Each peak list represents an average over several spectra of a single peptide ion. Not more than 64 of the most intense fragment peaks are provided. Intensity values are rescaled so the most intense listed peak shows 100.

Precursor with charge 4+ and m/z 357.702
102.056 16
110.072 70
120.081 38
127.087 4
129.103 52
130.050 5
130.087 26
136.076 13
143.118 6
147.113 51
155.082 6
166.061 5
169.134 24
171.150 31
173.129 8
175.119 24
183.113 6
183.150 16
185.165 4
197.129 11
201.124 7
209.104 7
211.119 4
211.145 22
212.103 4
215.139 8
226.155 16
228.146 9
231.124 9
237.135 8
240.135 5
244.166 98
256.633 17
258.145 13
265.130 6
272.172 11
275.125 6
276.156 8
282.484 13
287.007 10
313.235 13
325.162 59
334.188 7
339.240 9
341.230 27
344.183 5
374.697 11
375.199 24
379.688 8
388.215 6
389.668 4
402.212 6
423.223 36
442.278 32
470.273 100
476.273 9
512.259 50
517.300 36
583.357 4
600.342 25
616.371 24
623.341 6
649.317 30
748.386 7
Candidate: RAIEIPVHHAER
Estimated confidence: confident, 99%
Other candidates: none
Modifications: none
Monoisotopic mass: 1426.7793 Da
Cleavages seen: 9 of 11
What each peak is:
immonium E: 102.056
immonium H: 110.072
internal-PV-CO: 169.134
y1+: 175.119
internal-IP-CO: 183.150
internal-PV: 197.129
internal-HA: 209.104
b2-NH3+: 211.119
internal-IP: 211.145
b2+: 228.146
internal-VH: 237.135
y4++: 256.633
internal-HH: 275.125
y7+++: 282.484
a3+: 313.235
y5++: 325.162
internal-PVH: 334.188
b3+: 341.230
y6++: 374.697
y3+: 375.199
y7++: 423.223
a4+: 442.278
b4+: 470.273
y4+: 512.259
b5+: 583.357
y5+: 649.317
y6+: 748.386

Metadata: Origin (species): Escherichia coli. Which fragmentation method? HCD.